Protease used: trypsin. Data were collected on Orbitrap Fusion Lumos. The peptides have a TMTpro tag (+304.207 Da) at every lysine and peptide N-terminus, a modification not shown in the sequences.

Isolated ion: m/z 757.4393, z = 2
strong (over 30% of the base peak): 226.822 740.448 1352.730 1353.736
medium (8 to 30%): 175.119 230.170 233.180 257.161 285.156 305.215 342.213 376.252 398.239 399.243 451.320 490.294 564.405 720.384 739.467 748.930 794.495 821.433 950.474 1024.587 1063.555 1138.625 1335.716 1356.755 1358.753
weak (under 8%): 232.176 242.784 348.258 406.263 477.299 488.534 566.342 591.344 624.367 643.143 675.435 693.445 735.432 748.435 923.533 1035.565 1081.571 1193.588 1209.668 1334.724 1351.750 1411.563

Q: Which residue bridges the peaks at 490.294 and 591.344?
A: The match is threonine (T): gap 101.050, residue mass 101.048.

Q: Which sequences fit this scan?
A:
- ANTETELK | 99%

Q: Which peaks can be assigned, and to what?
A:
305.215  cleaved tag
348.258  a1
376.252  b1
451.320  y1
490.294  b2
564.405  y2
591.344  b3
675.435  y3-H2O
693.445  y3
720.384  b4
748.435  precursor-H2O^2
748.930  precursor-NH3^2
794.495  y4
821.433  b5
923.533  y5
950.474  b6
1024.587  y6
1035.565  a7
1063.555  b7
1138.625  y7

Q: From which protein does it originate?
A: HAMP domain-containing protein (AZI87_09810, A0A162H1X8), residues 158 to 165; it is shared, with other genes numbering 3.

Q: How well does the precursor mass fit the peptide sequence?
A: Theory gives m/z 757.4395; the error is then -0.3 ppm.

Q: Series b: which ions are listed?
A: b1, b2, b3, b4, b5, b6 and b7.